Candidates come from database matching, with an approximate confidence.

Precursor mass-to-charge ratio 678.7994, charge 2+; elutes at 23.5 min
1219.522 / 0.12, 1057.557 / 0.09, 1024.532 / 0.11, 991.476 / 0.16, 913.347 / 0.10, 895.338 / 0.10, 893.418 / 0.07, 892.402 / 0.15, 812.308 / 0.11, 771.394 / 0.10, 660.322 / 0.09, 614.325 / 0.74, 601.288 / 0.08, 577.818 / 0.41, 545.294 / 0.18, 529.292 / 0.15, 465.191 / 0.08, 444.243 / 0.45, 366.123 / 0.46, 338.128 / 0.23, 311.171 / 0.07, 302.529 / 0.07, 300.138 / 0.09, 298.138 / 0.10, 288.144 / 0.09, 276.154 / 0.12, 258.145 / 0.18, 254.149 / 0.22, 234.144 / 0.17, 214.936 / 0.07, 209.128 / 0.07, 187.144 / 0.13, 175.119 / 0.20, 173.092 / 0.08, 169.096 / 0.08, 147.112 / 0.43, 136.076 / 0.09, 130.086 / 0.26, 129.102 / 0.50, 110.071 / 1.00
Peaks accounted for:
ion	m/z
y1	147.112
y2	276.154
y4	444.243
y5	545.294
y6	660.322
y8	892.402
y9	991.476
y10	1219.522
b2	366.123
b3	465.191
b6	812.308
b7	913.347
y1-H2O	129.102
y1-NH3	130.086
y2-H2O	258.145
b7-H2O	895.338
a2	338.128
internal PA	169.096
internal PAE	298.138
Imm-H	110.071
What it could be:
1) HC[Nethylmaleimide]VTMDTPAEK	99%
Elemental formula: C56H89N15O20S2
Calculated mass: 1355.5850 Da
Precursor error: -0.5 ppm
Share of listed intensity explained: 61%
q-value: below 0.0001
Species: Rattus norvegicus

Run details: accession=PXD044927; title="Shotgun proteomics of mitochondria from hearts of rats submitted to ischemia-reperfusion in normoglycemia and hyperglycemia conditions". The sample is from Rattus norvegicus. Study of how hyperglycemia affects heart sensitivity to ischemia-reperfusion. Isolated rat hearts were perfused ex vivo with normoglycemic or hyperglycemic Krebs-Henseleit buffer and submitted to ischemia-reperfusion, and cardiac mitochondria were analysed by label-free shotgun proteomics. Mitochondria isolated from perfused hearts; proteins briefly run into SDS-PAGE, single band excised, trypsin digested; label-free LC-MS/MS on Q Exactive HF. Conditions of this sample: material: cardiac mitochondria; treatment: ex vivo ischemia-reperfusion; medium: hyperglycemic Krebs-Henseleit buffer. Peptides were produced with trypsin as the protease. The mass spectrometer was Q Exactive HF.